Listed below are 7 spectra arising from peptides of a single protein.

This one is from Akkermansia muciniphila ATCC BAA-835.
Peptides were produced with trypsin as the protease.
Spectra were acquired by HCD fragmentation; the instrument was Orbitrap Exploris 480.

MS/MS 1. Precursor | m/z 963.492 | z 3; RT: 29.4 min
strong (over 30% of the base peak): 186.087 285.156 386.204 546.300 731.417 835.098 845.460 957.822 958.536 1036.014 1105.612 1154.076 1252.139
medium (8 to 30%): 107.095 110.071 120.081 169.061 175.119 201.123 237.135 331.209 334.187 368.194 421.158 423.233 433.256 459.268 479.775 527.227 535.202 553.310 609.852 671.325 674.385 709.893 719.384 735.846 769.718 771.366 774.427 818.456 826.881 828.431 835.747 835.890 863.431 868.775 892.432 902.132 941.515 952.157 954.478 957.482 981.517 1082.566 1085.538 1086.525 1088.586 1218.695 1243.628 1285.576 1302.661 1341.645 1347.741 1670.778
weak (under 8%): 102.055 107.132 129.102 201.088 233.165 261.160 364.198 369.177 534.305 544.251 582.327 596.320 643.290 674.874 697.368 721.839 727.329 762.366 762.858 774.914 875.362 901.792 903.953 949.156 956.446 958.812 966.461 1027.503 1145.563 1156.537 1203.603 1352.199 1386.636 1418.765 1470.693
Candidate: GQVTPVHVYTSGDEAELFLNGKSQGVR - almost certain
Labelled peaks:
imm E	102.055
imm H	110.071
imm F	120.081
b2-NH3	169.061
y1	175.119
b2	186.087
internal-EA	201.088
internal-VT	201.123
internal-LF-CO	233.165
internal-VH	237.135
internal-LF	261.160
b3	285.156
y3	331.209
internal-PVH	334.187
b4-H2O	368.194
b4-NH3	369.177
b4	386.204
y8++	423.233
internal-PVHV	433.256
y4	459.268
y9++	479.775
y5	546.300
y10++	553.310
b6	582.327
internal-PVHVY	596.320
y11++	609.852
b13++	671.325
internal-PVHVYT	697.368
y13++	709.893
b7	719.384
b14-NH3++	727.329
y7	731.417
b14++	735.846
b15-H2O++	762.366
b15-NH3++	762.858
b15++	771.366
b8	818.456
b16-H2O++	826.881
y8-NH3	828.431
b16++	835.890
y8	845.460
y24+++	868.775
b17++	892.432
y25+++	901.792
y25+++ isotope	902.132
y17++	903.953
y9-NH3	941.515
y18++	954.478
parent-H2O+++	957.482
parent-NH3+++	957.822
y9	958.536
b9	981.517
y19-NH3++	1027.503
y19++	1036.014
b10	1082.566
y20++	1085.538
y10-NH3	1088.586
y10	1105.612
y21-NH3++	1145.563
y21++	1154.076
y22++	1203.603
y11	1218.695
y23-NH3++	1243.628
y23++	1252.139
y24++	1302.661
b13	1341.645
y12	1347.741
y25++	1352.199
y13	1418.765
b14	1470.693
b16	1670.778

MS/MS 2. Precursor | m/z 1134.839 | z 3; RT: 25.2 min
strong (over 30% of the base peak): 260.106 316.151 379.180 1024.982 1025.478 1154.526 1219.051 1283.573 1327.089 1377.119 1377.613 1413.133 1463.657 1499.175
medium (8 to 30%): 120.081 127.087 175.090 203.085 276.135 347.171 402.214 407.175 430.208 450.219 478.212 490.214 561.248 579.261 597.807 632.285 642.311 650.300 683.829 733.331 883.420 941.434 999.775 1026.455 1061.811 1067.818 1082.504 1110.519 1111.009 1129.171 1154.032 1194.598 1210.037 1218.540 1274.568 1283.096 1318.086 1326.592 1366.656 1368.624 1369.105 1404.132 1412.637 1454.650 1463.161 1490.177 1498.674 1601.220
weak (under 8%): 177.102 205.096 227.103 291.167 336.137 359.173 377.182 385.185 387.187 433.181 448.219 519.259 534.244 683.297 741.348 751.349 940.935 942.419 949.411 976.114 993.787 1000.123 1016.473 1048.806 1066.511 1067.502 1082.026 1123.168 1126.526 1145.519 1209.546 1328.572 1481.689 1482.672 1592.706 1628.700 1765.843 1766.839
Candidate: AMGFATATSEESGNPADNAVDGDKSTRWCAASGK - almost certain
Labelled peaks:
imm F	120.081
a2	175.090
internal-GF-CO	177.102
b2	203.085
internal-GF	205.096
b3	260.106
internal-GFA	276.135
y3	291.167
internal-MGF	336.137
internal-GFAT	377.182
a4	379.180
b4	407.175
a5	450.219
b5	478.212
b6-H2O	561.248
b6	579.261
y11++	597.807
b7-H2O	632.285
b7	650.300
y13++	683.829
b8-H2O	733.331
y14++	741.348
b8	751.349
y17++	883.420
y18++	940.935
y18++ isotope	941.434
b10-H2O	949.411
y20-NH3++	1016.473
y20++	1024.982
y20++ isotope	1025.478
y10	1066.511
y22++	1110.519
parent-NH3+++	1129.171
y23-NH3++	1145.519
y23++	1154.032
y23++ isotope	1154.526
y11	1194.598
y24-H2O++	1209.546
y24-NH3++	1210.037
y24++	1218.540
y24++ isotope	1219.051
y25-NH3++	1274.568
y26-NH3++	1318.086
y26++	1326.592
y26++ isotope	1327.089
y13	1366.656
y27++	1377.119
y27++ isotope	1377.613
y28-NH3++	1404.132
y28++	1412.637
y29-NH3++	1454.650
y29++	1463.161
y14-H2O	1463.657
y14	1481.689
y30-NH3++	1490.177
y30++	1498.674
b33++	1628.700
y17	1765.843
y17 isotope	1766.839

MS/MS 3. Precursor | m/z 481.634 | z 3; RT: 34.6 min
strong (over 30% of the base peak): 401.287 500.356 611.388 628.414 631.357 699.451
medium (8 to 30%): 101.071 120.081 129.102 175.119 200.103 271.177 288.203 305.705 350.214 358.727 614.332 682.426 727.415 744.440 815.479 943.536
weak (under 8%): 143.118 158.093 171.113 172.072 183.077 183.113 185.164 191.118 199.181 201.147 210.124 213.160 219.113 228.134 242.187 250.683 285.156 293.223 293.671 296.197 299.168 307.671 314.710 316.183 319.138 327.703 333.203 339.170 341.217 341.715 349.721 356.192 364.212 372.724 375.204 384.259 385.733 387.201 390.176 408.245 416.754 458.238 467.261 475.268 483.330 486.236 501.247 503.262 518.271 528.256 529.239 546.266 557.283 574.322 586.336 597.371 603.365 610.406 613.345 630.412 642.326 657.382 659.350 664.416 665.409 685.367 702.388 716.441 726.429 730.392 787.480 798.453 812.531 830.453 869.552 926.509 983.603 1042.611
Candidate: IKAFNGLAQVILR - almost certain
Labelled peaks:
imm Q	101.071
imm F	120.081
internal-GL-CO	143.118
y1-NH3	158.093
internal-GL	171.113
internal-NG	172.072
y1	175.119
internal-VI-CO	185.164
internal-AF-CO	191.118
internal-AQ	200.103
y3++	201.147
internal-VI	213.160
internal-AF	219.113
internal-QV	228.134
b2	242.187
y4++	250.683
y2-NH3	271.177
internal-NGL	285.156
y2	288.203
b3-NH3	296.197
b6-NH3++	307.671
y5++	314.710
b6++	316.183
internal-FNG	319.138
internal-QVI	341.217
y6-NH3++	341.715
internal-NGLA	356.192
b7-NH3++	364.212
b7++	372.724
y3-NH3	384.259
internal-AFNG	390.176
y3	401.287
b8++	408.245
y4-NH3	483.330
y4	500.356
a6	603.365
y5-NH3	611.388
b6-H2O	613.345
b6-NH3	614.332
y5	628.414
b6	631.357
y12++	665.409
y6-NH3	682.426
y6	699.451
a7	716.441
b7-H2O	726.429
b7-NH3	727.415
b7	744.440
a8	787.480
b8-NH3	798.453
y7	812.531
b8	815.479
y8	869.552
b9-NH3	926.509
b9	943.536
y9	983.603
b10	1042.611

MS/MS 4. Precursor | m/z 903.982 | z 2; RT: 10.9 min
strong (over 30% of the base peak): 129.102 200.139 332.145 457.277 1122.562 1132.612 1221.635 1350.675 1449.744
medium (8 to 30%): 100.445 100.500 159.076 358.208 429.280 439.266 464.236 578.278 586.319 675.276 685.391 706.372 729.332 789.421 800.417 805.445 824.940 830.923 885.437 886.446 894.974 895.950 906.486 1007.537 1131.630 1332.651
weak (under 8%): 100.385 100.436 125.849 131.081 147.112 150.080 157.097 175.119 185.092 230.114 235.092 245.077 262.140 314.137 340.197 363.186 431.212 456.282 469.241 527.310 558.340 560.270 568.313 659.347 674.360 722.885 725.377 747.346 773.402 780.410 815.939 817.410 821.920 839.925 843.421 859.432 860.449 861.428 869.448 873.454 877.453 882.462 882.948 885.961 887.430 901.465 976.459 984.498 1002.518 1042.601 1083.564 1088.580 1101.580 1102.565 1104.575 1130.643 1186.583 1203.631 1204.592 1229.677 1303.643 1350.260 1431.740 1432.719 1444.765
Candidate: SAAKVEVDTTVKNTTDK - almost certain
Labelled peaks:
y1-H2O	129.102
a2	131.081
y1	147.112
b2	159.076
internal-AK	200.139
b3	230.114
y2	262.140
b4-H2O	340.197
b4	358.208
y3	363.186
a5	429.280
b5-H2O	439.266
internal-KVEV	456.282
b5	457.277
y4	464.236
y5-H2O	560.270
b6-H2O	568.313
y5	578.278
b6	586.319
b7	685.391
y6	706.372
b14++	722.885
y13++	725.377
b15++	773.402
y14-H2O++	780.410
y14++	789.421
b8	800.417
y7	805.445
y15-H2O++	815.939
b16-H2O++	821.920
y15++	824.940
b16++	830.923
parent-H2O++	894.974
b9	901.465
y8	906.486
b10-H2O	984.498
b10	1002.518
y9	1007.537
b11-H2O	1083.564
b11	1101.580
y10	1122.562
y11-H2O	1203.631
y11-NH3	1204.592
y11	1221.635
b12	1229.677
y12-H2O	1332.651
y12	1350.675
y13-H2O	1431.740
y13-NH3	1432.719
b14	1444.765
y13	1449.744

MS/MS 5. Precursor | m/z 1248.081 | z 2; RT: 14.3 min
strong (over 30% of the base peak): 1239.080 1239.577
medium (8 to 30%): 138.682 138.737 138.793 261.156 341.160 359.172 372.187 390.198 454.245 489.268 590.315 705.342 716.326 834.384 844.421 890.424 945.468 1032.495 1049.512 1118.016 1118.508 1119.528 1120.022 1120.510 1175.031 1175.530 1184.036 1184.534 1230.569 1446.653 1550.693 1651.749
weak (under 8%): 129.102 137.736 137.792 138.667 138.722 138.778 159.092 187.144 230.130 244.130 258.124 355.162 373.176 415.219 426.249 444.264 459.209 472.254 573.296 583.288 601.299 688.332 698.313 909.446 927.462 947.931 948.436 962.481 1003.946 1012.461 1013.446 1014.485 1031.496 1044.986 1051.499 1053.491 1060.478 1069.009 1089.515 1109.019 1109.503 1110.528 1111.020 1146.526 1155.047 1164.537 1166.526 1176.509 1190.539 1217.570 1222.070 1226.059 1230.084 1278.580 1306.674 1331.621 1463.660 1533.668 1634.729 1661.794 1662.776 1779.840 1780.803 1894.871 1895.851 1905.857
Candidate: WATIEDKTSGQNDSKEDTVENK - almost certain
Labelled peaks:
y1-H2O	129.102
imm W	159.092
a2	230.130
y2-NH3	244.130
b2	258.124
y2	261.156
b3-H2O	341.160
b3	359.172
y3-H2O	372.187
y3-NH3	373.176
y3	390.198
internal-ATIE	415.219
a4	444.264
b4-H2O	454.245
internal-TIED	459.209
b4	472.254
y4	489.268
y5-NH3	573.296
b5-H2O	583.288
y5	590.315
b5	601.299
a6	688.332
b6-H2O	698.313
y6	705.342
b6	716.326
y7	834.384
b7	844.421
y16++	890.424
b8-H2O	927.462
b8	945.468
y17++	947.931
y17++ isotope	948.436
y8	962.481
b18++	1003.946
y18++	1012.461
b9-H2O	1014.485
y9-H2O	1031.496
b9	1032.495
b19-NH3++	1044.986
y9	1049.512
b19++	1053.491
y19-NH3++	1060.478
y19++	1069.009
b10	1089.515
b20-NH3++	1109.503
y20-H2O++	1110.528
y20-NH3++	1111.020
b20++	1118.016
b20++ isotope	1118.508
y20++	1119.528
y20++ isotope	1120.022
y10-H2O	1146.526
y21++	1155.047
y10	1164.537
b21-NH3++	1166.526
b21++	1175.031
b21++ isotope	1175.530
b11	1217.570
parent-H2O++	1239.080
parent-NH3++	1239.577
y11	1278.580
b12	1331.621
b13	1446.653
y13	1463.660
b14	1533.668
y14	1550.693
y15-NH3	1634.729
y15	1651.749
b15	1661.794
y16	1779.840
y17	1894.871
b17	1905.857

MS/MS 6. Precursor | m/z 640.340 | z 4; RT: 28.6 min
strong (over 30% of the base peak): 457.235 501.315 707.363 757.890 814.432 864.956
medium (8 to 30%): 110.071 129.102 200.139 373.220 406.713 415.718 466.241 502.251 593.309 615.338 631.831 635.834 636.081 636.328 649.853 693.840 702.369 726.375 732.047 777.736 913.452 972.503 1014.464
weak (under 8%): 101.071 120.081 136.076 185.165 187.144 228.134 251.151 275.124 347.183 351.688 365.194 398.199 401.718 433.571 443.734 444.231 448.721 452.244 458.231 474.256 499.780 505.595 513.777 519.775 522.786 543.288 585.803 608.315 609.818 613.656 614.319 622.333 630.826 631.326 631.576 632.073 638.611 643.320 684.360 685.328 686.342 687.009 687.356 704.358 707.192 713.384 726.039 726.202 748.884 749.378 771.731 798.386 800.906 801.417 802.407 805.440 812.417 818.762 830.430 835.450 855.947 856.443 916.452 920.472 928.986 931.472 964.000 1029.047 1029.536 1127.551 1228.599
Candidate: NLHHISQTLTDLFHREDPTRK - almost certain
Labelled peaks:
imm Q	101.071
imm H	110.071
imm F	120.081
y1-H2O	129.102
a2	200.139
b2	228.134
internal-LH	251.151
internal-HH	275.124
b3-H2O	347.183
b6++	351.688
b3	365.194
b7-H2O++	406.713
b7++	415.718
y10+++	433.571
b8-H2O++	457.235
b8++	466.241
a4	474.256
y4	501.315
b4	502.251
y12+++	505.595
b9-H2O++	513.777
y8++	519.775
b9++	522.786
y13+++	543.288
y9++	593.309
b5	615.338
b11++	630.826
b11++ isotope	631.326
b11++ 2nd isotope	631.831
parent-H2O++++	635.834
parent-NH3++++	636.081
parent-NH3++++ isotope	636.328
y10++	649.853
b6-H2O	684.360
b12++	687.356
b6	702.369
y11++	707.363
y18+++	732.047
y12-H2O++	748.884
y12-NH3++	749.378
y12++	757.890
y19+++	777.736
b7-H2O	812.417
y13++	814.432
b7	830.430
y14-H2O++	855.947
y14-NH3++	856.443
y14++	864.956
y15-NH3++	920.472
y15++	928.986
b8	931.472
y16++	972.503
y17++	1029.047

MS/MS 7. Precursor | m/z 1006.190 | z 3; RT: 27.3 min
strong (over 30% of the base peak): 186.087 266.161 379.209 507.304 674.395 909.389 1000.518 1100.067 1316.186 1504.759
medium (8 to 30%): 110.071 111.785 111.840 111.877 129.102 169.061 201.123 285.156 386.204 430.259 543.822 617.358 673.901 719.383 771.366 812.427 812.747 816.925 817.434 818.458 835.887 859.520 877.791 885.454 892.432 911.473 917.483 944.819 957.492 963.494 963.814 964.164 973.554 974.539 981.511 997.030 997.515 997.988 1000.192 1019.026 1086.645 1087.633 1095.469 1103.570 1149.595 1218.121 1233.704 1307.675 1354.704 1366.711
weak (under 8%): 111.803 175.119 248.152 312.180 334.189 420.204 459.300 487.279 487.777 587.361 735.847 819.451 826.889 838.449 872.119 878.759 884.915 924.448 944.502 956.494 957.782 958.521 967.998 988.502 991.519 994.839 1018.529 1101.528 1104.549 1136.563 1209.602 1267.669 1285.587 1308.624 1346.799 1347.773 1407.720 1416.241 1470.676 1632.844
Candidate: GQVTPVHVYTSGDEAELFLNGKSQGVRK - almost certain
Labelled peaks:
imm H	110.071
y1-H2O	129.102
b2-NH3	169.061
b2	186.087
internal-VT	201.123
b3	285.156
internal-PVH	334.189
b4	386.204
y8++	430.259
y4	459.300
y9++	487.279
y9++ isotope	487.777
y10++	543.822
y5	587.361
y11++	617.358
y12++	673.901
y6	674.395
b7	719.383
b14++	735.847
b15++	771.366
b8	818.458
b16-H2O++	826.889
b16++	835.887
y15++	838.449
y8	859.520
b17++	892.432
y25+++	911.473
y26+++	944.502
b9-H2O	963.494
y18++	967.998
y9	973.554
b9	981.511
parent-H2O+++	1000.192
parent-NH3+++	1000.518
y19++	1018.529
y19++ isotope	1019.026
y10	1086.645
y20++	1100.067
y21++	1149.595
b12-NH3	1209.602
y22++	1218.121
y11	1233.704
y23++	1267.669
y24-NH3++	1307.675
y24++	1316.186
y12	1346.799
y25++	1366.711
y26-NH3++	1407.720
y26++	1416.241
b14	1470.676

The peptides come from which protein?
Glycoside hydrolase family 2 sugar binding (Amuc_0290, B2UMS6).

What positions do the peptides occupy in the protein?
AMGFATATSEESGNPADNAVDGDKSTRWCAASGK (57-90), WATIEDKTSGQNDSKEDTVENK (131-152), SAAKVEVDTTVKNTTDK (354-370), NLHHISQTLTDLFHREDPTRK (581-601), GQVTPVHVYTSGDEAELFLNGKSQGVR (798-824), GQVTPVHVYTSGDEAELFLNGKSQGVRK (798-825), IKAFNGLAQVILR (946-958).

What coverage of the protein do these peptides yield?
In residues: 135 of 986, or 14%.